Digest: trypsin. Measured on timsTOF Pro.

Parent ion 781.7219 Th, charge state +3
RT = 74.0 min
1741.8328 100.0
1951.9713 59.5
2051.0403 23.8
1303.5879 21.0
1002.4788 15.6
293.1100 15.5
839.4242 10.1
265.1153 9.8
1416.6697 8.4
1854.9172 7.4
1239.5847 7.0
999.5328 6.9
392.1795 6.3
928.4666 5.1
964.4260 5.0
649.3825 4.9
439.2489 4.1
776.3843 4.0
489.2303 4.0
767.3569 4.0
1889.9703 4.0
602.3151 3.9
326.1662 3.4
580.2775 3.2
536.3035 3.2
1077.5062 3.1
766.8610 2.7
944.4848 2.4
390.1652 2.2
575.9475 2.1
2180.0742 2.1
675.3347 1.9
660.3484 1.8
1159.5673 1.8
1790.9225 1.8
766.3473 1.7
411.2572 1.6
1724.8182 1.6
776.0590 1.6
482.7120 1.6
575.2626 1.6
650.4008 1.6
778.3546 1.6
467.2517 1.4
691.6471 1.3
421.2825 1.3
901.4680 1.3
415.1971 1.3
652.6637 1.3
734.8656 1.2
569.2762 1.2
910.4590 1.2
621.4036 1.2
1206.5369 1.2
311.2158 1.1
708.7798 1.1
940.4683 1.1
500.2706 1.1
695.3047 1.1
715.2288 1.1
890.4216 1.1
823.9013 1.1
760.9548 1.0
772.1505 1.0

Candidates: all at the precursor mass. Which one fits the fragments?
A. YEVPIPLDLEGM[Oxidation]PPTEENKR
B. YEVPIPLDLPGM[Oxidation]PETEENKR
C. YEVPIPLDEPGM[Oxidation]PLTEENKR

Result: B, YEVPIPLDLPGM[Oxidation]PETEENKR. Count the b and y ions that match: 14 for A, 17 for B and 13 for C.

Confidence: confident
Interpreted peaks:
  265.1153 a2
  293.1100 b2
  392.1795 b3
  415.1971 int LPGM[Oxidation]
  489.2303 b4
  536.3035 int PIPLD
  575.2626 y9²⁺
  602.3151 b5
  675.3347 y5
  766.3473 y13²⁺
  776.3843 y6
  1002.4788 y8
  1206.5369 y10
  1239.5847 y11-CH4SO
  1303.5879 y11
  1416.6697 y12
  1724.8182 y15-NH3
  1741.8328 y15
  1790.9225 y16-CH4SO
  1854.9172 y16
  1951.9713 y17
  2051.0403 y18
  2180.0742 y19